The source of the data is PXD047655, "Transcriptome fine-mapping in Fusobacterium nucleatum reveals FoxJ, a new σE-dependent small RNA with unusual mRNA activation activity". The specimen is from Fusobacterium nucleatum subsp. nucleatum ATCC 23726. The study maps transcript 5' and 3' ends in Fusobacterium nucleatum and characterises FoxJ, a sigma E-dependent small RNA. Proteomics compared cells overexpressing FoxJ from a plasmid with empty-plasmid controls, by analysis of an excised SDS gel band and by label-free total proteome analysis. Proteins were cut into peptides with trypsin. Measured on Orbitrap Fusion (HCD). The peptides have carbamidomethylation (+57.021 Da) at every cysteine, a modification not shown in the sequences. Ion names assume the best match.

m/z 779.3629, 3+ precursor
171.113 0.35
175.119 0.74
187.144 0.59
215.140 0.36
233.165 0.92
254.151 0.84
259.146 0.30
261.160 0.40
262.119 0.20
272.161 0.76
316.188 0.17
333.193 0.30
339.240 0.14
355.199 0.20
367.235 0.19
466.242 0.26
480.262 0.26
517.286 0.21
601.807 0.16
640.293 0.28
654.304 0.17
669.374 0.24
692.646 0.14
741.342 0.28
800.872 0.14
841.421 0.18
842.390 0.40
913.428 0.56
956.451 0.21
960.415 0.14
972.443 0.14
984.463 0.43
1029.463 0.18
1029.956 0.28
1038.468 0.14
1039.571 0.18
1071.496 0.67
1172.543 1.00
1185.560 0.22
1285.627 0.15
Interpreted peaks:
a(2)	233.165
y(1)	175.119
b(2)	261.160
y(4)(2+)	259.146
y(16)-NH3(2+)	1029.956
y(7)(2+)	466.242
y(4)	517.286
y(15)(3+)	654.304
y(9)(2+)	601.807
y(16)(3+)	692.646
y(12)-NH3(2+)	800.872
y(16)(2+)	1038.468
y(15)-NH3(2+)	972.443
Possible identities: {"LFN(deam)DEVNWDRDWLDEGRR": 0.25, "LFNDEVN(deam)WDRDWLDEGRR": 0.15}
The doubt is over which residue is modified.
Neutral mass: 2335.067 Da